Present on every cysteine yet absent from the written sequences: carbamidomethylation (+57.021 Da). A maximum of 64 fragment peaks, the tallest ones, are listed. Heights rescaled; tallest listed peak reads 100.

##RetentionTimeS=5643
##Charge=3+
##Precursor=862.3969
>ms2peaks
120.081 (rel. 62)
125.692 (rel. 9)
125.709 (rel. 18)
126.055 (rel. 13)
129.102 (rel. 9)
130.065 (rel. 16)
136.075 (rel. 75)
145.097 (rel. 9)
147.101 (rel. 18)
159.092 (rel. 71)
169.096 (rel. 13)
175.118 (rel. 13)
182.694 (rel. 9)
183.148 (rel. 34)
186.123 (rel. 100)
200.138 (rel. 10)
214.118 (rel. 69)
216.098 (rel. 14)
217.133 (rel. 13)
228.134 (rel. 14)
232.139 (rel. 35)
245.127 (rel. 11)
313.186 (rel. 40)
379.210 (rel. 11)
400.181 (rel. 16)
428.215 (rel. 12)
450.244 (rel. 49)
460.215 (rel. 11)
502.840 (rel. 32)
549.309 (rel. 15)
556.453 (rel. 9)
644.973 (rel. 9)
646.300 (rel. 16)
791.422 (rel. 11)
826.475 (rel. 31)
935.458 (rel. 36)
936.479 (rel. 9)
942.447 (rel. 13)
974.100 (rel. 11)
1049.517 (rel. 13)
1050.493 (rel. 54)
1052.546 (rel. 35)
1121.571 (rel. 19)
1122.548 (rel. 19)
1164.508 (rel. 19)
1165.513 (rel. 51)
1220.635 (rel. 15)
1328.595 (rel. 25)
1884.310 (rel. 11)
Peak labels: y1 (175.118), y2 (232.139), y3 (379.210), y4 (450.244), y5 (549.309), y7 (791.422), y9 (935.458), y10 (1049.517), b2 (214.118), b3 (313.186), b4 (428.215), a2 (186.123), int. QV-CO (200.138), int. TN (216.098), int. PF-CO (217.133), int. QV (228.134), int. PF (245.127), int. VDGQ (400.181), int. PFTN (460.215), int. PFTNW (646.300), imm F (120.081), imm Y (136.075), imm W (159.092)
Candidate sequences:
#1 NVVDGQPFTNWYDNGSNQVAFGR, probability 0.99
Mods: none
Formula: C114H161N33O37
Mass error: -1.6 ppm
Share of listed intensity explained: 59%
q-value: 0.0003
Measured neutral mass: 2584.169 Da
Order not fixed by the main ion series: N1-V2, G5-D13, G15-S16, N17-Q18

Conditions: Species in the dataset: Mycobacterium tuberculosis and Homo sapiens. Sample details: extract: FASP tryptic digest. The digest was prepared with trypsin. Spectra from Q Exactive, fragmentation method HCD.